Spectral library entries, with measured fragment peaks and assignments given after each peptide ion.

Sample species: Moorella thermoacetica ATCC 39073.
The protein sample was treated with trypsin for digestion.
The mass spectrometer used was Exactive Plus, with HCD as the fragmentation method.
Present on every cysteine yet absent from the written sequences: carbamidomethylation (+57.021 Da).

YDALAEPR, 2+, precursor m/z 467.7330
70.0658 = 12 (immonium P)
72.0815 = 21
74.0608 = 3
84.0448 = 7 (immonium E-H2O)
84.0812 = 15
86.0969 = 88 (immonium L/I)
87.0558 = 2
88.0397 = 2 (immonium D)
101.0711 = 4
102.0551 = 5 (immonium E)
110.0713 = 8
112.0868 = 3 (immonium R-NH3)
115.0864 = 4
119.0491 = 3
120.0809 = 5
129.0652 = 3
129.1021 = 17
130.0861 = 5
136.0754 = 100 (immonium Y)
143.1176 = 2
147.1124 = 7
157.1331 = 8 (internal AL-CO)
158.0919 = 4 (y1-NH3)
171.1119 = 2
173.0914 = 2
173.1283 = 7
175.1187 = 18 (y1)
183.1121 = 5
185.1281 = 5 (internal AL)
185.1643 = 6
187.0712 = 2 (internal DA)
187.1440 = 2
189.0863 = 2
197.1281 = 2
199.1803 = 9
200.1389 = 4
201.1231 = 3
207.1122 = 8
213.1600 = 2
217.0813 = 2
227.1762 = 3
233.0913 = 20
246.1552 = 2
249.1567 = 4
251.1020 = 25 (a2)
255.1443 = 17 (y2-NH3)
258.1430 = 3
272.1710 = 62 (y2)
279.0968 = 55 (b2)
292.1985 = 3
300.1554 = 2 (internal DAL)
304.1282 = 3
329.1909 = 4
350.1335 = 20 (b3)
401.2123 = 5 (y3)
417.2106 = 4
472.2501 = 39 (y4)
497.3078 = 2
585.3339 = 19 (y5)
587.3073 = 3
587.8164 = 2
656.3704 = 39 (y6)
771.3961 = 18 (y7)
782.4544 = 3
P(correct): 99%

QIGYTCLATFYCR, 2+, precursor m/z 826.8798
120.0809 = 36 (immonium F)
129.0659 = 13
129.1023 = 44
130.0864 = 6
133.0429 = 7 (immonium C(cam))
136.0756 = 69 (immonium Y)
143.1177 = 7 (internal IG-CO)
147.1127 = 9
169.1334 = 9
171.1126 = 8 (internal IG)
175.1189 = 31 (y1)
183.1494 = 6
185.1648 = 10
193.0973 = 11
196.1443 = 26
197.1283 = 31
199.1075 = 6
201.1231 = 6
211.1438 = 6
213.1597 = 6
214.1548 = 57 (a2)
221.1282 = 34 (internal TF-CO)
224.1387 = 12 (b2-H2O)
225.1230 = 9 (b2-NH3)
226.1185 = 8
242.1498 = 19 (b2)
244.1652 = 16
249.1230 = 100 (internal TF)
272.1725 = 8
281.1605 = 10 (b3-H2O)
299.1709 = 13 (b3)
304.1296 = 6
335.1483 = 8 (y2)
348.1915 = 58
416.2256 = 7
417.2134 = 11
445.2061 = 8 (b4-NH3)
498.2130 = 14 (y3)
528.2440 = 8
542.2942 = 8
546.2543 = 13 (b5-NH3)
596.2985 = 13
596.7986 = 15
645.2803 = 16 (y4)
686.3595 = 8
705.3065 = 6 (b6-H2O)
746.3272 = 30 (y5)
817.3644 = 42 (y6)
818.3748 = 48 (p-NH3^2+)
930.4491 = 24 (y7)
983.5203 = 6
1090.4779 = 32 (y8)
1125.5870 = 12
1126.5938 = 36
1127.5952 = 41
1155.6344 = 6
1184.5200 = 6
1188.6310 = 11
1190.5914 = 17
1191.5574 = 64
1192.5781 = 65
1305.6782 = 7
1354.5931 = 10 (y10)
1411.6135 = 52 (y11)
P(correct): 99%